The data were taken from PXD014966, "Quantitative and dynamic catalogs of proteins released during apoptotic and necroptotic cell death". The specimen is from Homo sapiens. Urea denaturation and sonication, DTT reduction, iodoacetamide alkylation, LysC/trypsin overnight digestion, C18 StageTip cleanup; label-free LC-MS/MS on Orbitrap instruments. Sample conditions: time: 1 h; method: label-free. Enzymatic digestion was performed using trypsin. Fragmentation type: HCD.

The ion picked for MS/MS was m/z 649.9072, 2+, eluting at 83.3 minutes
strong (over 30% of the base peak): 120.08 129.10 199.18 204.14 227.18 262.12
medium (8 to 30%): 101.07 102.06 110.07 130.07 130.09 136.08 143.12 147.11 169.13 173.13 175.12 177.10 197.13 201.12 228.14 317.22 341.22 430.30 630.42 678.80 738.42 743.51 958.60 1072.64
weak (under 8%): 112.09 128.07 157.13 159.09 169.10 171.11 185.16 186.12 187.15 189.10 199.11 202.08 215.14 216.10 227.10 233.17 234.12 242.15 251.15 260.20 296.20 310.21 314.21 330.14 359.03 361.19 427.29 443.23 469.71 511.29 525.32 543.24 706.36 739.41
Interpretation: LINSQISLLIGK
Estimated probability: 0.99
Chemical formula: C59H107N15O17
Calculated monoisotopic mass: 1297.7969 Da
Explained intensity: 47%
Backbone bonds with an ion: 8 of 11
Protein match: Phosphatidylinositol 4,5-bisphosphate 3-kinase catalytic subunit delta isoform (PIK3CD, O00329)
Location: 112-123
Precursor neutral mass: 1297.800 Da
Residues the ladder does not order: S4-Q5, S7-L8
Assigned peaks: 199.18 [a2]; 129.10 [y1-18]; 204.14 [y2]; 227.18 [b2]; 147.11 [y1]; 101.07 [imm(Q)]; 1072.64 [y10]; 630.42 [y6]; 743.51 [y7]; 130.09 [y1-17]; 317.22 [y3]; 430.30 [y4]; 958.60 [y9]; 738.42 [b7-18]; 341.22 [b3]; 330.14 [internal NSQ]; 186.12 [y2-18]; 314.21 [internal ISL]; 427.29 [internal ISLL]; 443.23 [internal INSQ]; 296.20 [internal ISL-18]